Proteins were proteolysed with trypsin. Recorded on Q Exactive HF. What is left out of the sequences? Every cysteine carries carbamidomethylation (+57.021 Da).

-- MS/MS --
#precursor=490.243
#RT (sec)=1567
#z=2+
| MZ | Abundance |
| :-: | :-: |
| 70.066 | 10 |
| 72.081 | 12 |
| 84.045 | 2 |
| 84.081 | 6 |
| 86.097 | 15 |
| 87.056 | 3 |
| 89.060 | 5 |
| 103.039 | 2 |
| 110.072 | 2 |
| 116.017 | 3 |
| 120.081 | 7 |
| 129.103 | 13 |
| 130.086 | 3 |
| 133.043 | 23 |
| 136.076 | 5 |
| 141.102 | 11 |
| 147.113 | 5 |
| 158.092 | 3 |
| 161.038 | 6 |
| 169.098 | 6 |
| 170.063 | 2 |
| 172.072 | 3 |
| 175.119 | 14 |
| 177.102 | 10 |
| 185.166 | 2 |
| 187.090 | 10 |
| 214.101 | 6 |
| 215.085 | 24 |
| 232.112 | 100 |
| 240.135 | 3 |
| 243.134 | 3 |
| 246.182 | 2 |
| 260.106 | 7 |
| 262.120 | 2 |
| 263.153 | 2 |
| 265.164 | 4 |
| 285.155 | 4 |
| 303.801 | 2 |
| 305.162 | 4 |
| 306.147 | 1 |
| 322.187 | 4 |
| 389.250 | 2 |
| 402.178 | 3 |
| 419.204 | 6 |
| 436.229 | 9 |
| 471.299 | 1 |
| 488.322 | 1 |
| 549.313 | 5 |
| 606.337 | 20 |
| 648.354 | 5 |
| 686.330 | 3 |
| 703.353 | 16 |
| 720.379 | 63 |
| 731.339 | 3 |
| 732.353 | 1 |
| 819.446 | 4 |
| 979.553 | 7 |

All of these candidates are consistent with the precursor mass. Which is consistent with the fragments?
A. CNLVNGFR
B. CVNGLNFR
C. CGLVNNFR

B. Matched b and y ion counts: 3 for A, 8 for B and 4 for C.

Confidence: almost certain, 99%
Fragment annotation: [(232.112, "a2"), (720.379, "y6"), (133.043, "a1"), (606.337, "y5"), (703.353, "y6-NH3"), (86.097, "immonium L/I"), (175.119, "y1"), (72.081, "immonium V"), (436.229, "y3"), (260.106, "b2"), (120.081, "immonium F"), (419.204, "y3-NH3"), (549.313, "y4"), (819.446, "y7"), (322.187, "y2"), (285.155, "int. NGL"), (305.162, "y2-NH3"), (158.092, "y1-NH3"), (87.056, "immonium N"), (172.072, "int. NG"), (262.120, "int. NF")]